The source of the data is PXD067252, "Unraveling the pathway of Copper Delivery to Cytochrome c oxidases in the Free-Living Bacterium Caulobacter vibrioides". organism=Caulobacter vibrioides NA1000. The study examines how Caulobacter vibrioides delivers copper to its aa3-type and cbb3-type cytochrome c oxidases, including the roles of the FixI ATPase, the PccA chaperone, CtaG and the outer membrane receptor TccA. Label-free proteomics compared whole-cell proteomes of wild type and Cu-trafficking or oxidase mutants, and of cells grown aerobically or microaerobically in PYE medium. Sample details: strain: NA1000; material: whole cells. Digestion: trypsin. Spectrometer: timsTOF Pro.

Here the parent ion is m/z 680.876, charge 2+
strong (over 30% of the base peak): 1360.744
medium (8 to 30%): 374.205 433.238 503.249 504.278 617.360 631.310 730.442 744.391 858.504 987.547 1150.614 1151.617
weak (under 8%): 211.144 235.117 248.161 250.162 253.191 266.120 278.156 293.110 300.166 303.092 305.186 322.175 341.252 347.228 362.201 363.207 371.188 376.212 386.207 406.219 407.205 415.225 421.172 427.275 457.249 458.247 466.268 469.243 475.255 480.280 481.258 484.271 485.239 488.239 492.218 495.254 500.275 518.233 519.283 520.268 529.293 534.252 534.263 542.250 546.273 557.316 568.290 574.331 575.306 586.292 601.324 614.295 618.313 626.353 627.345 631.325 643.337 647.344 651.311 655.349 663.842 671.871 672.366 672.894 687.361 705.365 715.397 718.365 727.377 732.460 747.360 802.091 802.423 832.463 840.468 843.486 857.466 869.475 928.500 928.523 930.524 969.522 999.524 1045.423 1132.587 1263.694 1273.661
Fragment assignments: y3 +TKQ (376.212); y4 +Q (504.278); y5 +L (617.360); y7 +QS (832.463); b5 (529.293); b7 +QS (744.391); b8 +L (857.466); y6-NH3 (687.361); y8-NH3 (928.500); b7-NH3 (727.377); b9-H2O++ (484.271); precursor-H2O++ (671.871); precursor-NH3++ (672.366); precursor (1360.744)
Plausible peptides: {"ESAKLQSLQTKQ": "85%"}
Modifications: none | Elemental formula: C57H101N17O21 | Matched intensity: 38% | Bonds covered: 4 of 11